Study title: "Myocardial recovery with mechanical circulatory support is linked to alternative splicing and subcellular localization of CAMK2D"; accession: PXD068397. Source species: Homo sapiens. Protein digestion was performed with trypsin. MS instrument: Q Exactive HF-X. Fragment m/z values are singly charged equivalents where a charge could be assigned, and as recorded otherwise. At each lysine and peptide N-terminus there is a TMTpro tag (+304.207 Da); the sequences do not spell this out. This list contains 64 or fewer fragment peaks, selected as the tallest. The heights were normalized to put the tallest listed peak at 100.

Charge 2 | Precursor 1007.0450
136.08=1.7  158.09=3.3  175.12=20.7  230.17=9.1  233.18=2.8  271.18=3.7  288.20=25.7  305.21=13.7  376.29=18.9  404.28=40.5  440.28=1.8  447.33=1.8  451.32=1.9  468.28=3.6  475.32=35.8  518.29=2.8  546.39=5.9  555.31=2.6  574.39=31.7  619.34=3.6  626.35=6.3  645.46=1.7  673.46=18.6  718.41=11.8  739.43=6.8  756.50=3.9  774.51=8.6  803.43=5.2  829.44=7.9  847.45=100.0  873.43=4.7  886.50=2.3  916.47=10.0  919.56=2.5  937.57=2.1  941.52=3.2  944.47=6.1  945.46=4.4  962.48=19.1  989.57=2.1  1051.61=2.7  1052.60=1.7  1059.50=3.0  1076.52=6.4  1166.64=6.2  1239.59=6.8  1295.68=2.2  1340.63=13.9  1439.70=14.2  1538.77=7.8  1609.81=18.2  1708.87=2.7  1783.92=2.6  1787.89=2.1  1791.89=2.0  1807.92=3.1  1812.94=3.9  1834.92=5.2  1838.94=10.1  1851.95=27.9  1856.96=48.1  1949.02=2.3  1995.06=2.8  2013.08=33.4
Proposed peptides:
* VAVVTYNN[Deamidated]EVTTEIR (0.99)
Modifications: deamidation on N8 | Elemental formula: C82[13C]7H146N20[15N]2O30 | Explained intensity: 75% | Cleavages seen: 13 of 14 | From protein: Collagen alpha-3(VI) chain (COL6A3, P12111) | Residues: 2445-2459 | Taxon: Homo sapiens | Residues the ladder does not order: T12-E13
Fragment annotation: Imm-Y at 136.08 | y1-NH3 at 158.09 | y1 at 175.12 | y2-NH3 at 271.18 | y2 at 288.20 | tag ion at 305.21 | a1 at 376.29 | b1 at 404.28 | a2 at 447.33 | b2 at 475.32 | y4 at 518.29 | a3 at 546.39 | b3 at 574.39 | y5 at 619.34 | a4 at 645.46 | b4 at 673.46 | y6 at 718.41 | b5-H2O at 756.50 | b5 at 774.51 | y7-H2O at 829.44 | y7 at 847.45 | b6-H2O at 919.56 | b6 at 937.57 | y8-H2O at 944.47 | y8-NH3 at 945.46 | y8 at 962.48 | b7 at 1051.61 | y9-NH3 at 1059.50 | y9 at 1076.52 | b8 at 1166.64 | y10 at 1239.59 | b9 at 1295.68 | y11 at 1340.63 | y12 at 1439.70 | y13 at 1538.77 | y14 at 1609.81 | b13-NH3 at 1708.87 | parent at 2013.08